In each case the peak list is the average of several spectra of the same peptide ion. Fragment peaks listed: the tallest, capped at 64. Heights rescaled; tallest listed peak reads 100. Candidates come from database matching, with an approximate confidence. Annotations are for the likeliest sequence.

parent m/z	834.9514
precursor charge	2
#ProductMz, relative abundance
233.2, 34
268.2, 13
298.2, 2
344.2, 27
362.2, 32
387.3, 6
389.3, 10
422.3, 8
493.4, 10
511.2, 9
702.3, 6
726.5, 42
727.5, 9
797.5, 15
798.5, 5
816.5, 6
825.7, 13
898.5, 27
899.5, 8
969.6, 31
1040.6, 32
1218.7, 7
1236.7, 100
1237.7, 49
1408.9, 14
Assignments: a2 (233.2) | b3-H2O (344.2) | b3 (362.2) | y8 (726.5) | y8 iso1 (727.5) | y9 (797.5) | y9 iso1 (798.5) | precursor-H2O 2+ (825.7) | y10 (898.5) | y10 iso1 (899.5) | y11 (969.6) | y12 (1040.6) | y14-H2O (1218.7) | y14 (1236.7) | y14 iso1 (1237.7) | y16 (1408.9)
First choice: PYTAPVAATAPVAASGPK
Confidence in the match: high, 90%
Alternatives: none close
PTMs: none
Chemical formula: C76H121N19O23
Explained intensity: 86%
From protein: PTS system fructose-specific EIIB'BC component (fruA, P20966)
Position in protein: 87-104
Organism: Escherichia coli
Order taken from the database: P1-Y2, P5-V6, P11-K18

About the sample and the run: The sample was obtained from Escherichia coli. Which fragmentation method? HCD. MS2 resolution: low (0.5 m/z tolerance).